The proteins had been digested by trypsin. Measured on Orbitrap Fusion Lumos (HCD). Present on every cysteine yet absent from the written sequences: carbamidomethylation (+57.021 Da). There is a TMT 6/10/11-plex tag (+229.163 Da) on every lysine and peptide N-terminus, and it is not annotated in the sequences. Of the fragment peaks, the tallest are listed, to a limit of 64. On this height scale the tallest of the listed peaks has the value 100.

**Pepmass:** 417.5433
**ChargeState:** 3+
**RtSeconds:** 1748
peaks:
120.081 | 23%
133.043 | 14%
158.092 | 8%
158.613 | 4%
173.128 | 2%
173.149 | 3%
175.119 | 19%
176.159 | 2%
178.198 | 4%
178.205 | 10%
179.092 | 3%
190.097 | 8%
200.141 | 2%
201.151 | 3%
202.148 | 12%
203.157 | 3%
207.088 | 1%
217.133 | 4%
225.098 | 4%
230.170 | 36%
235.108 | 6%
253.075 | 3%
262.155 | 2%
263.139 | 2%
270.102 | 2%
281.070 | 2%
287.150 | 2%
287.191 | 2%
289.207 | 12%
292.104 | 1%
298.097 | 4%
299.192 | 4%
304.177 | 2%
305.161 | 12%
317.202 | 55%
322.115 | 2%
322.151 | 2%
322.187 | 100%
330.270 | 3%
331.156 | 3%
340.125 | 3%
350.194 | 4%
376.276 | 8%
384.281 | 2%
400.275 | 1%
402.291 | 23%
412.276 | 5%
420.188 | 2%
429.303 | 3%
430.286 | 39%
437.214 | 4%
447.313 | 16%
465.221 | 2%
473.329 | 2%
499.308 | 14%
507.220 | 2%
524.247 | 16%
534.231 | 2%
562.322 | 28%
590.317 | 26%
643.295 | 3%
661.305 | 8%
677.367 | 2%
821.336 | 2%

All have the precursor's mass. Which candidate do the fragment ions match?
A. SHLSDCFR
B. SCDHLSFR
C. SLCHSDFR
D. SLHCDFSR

C fits best. b and y ions matched: 4 for A, 4 for B, 11 for C and 6 for D.

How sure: near certain, 99%
Peaks accounted for:
y1: 175.12
y2: 322.19
y3: 437.21
y4: 524.25
y5: 661.31
y5++: 331.16
y6: 821.34
b1: 317.20
b2: 430.29
b3: 590.32
b6++: 465.22
y1-NH3: 158.09
y2-H2O: 304.18
y2-NH3: 305.16
y3-NH3: 420.19
y4-NH3: 507.22
y5-H2O: 643.30
y5-H2O++: 322.15
b2-H2O: 412.28
a1: 289.21
a2: 402.29
a3: 562.32
internal HS-H2O: 207.09
internal HS: 225.10
internal CH-CO: 270.10
internal CH: 298.10
internal HSD-H2O: 322.12
internal HSD: 340.13
immonium F: 120.08
immonium C(cam): 133.04
intact tag: 230.17